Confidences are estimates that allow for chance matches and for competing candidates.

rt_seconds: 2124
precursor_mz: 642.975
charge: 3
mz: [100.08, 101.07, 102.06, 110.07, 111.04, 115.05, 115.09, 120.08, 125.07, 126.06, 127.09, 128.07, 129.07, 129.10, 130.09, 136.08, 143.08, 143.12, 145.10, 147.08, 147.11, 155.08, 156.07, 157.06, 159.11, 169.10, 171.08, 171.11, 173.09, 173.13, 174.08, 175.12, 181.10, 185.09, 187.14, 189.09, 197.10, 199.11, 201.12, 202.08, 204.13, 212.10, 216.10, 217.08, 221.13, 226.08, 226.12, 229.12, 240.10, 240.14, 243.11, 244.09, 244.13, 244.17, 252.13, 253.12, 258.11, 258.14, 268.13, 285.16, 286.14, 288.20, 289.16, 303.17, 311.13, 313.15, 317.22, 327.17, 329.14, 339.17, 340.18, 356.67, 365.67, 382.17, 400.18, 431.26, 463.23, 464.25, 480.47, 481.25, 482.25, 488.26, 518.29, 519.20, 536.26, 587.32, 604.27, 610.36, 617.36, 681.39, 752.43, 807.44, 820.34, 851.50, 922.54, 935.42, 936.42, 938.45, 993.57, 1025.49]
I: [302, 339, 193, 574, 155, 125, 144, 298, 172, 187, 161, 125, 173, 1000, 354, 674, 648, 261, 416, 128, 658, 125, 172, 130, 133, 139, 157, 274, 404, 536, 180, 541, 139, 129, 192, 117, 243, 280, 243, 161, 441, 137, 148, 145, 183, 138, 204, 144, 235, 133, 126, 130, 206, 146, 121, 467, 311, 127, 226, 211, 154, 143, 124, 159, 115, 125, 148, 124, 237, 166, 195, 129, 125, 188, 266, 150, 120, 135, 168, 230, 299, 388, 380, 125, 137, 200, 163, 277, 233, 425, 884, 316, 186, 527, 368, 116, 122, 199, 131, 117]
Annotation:
129.10 y1-H2O
130.09 y1-NH3
145.10 a2
147.11 y1
155.08 b2-H2O
159.11 y3++
173.09 b2
204.13 y2
252.13 b3-H2O
317.22 y3
431.26 y4
518.29 y5
617.36 y6
938.45 y9
1025.49 y10
Proposed peptide: ATPTSVGSNSSSSM(ox)VSNIGK - 90%
Modified residues: oxidation on M14
Elemental formula: C76H131N23O33S
Theoretical neutral mass: 1925.9000 Da
Matched intensity: 20%
Source protein: ENL/AF9-related, isoform B (ear, A0A0B4KG69)
Protein positions: 451-470
Observed mass: 1925.903 Da
Residues whose order the peaks leave open: A1-T2, P3-S10, S12-M14

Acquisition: Sample species: Drosophila melanogaster. The digesting enzyme was trypsin. Data were collected with HCD fragmentation on Q Exactive.